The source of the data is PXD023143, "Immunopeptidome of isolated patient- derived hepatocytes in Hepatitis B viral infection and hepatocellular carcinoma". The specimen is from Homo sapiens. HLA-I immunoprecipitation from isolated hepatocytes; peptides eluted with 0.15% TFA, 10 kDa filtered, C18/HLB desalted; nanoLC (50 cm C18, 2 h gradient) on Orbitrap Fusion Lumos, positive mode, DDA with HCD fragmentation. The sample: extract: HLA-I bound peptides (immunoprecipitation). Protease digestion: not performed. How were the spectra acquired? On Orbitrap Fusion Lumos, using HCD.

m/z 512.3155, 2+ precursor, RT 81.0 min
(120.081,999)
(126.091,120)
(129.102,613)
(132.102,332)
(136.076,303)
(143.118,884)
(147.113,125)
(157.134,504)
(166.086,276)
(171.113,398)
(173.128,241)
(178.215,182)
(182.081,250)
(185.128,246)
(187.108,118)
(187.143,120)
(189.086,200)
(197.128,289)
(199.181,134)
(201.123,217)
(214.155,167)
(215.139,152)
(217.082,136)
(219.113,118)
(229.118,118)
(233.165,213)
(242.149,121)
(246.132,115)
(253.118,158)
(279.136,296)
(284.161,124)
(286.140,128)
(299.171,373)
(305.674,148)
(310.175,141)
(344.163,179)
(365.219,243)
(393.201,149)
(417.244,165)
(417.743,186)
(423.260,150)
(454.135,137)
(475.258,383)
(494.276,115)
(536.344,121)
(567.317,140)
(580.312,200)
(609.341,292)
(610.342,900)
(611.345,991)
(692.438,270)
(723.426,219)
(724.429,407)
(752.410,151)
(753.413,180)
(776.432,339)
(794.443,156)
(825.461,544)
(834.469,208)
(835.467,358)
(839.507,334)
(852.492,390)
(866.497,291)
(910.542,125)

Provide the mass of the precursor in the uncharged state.
1022.616 Da, i.e. (m/z − 1.00728) × 2.

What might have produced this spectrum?
1. LAFGVIIYK (prob. 99%)

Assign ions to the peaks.
imm. F at 120.08, y1-H2O at 129.10, a2 at 157.13, y7 at 839.51, imm. Y at 136.08, y6 at 692.44, b2 at 185.13, y3 at 423.26, y2 at 310.18, y8 at 910.54, y1 at 147.11, y4 at 536.34

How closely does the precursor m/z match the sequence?
theoretical_mz=512.3155; error=0.0 ppm.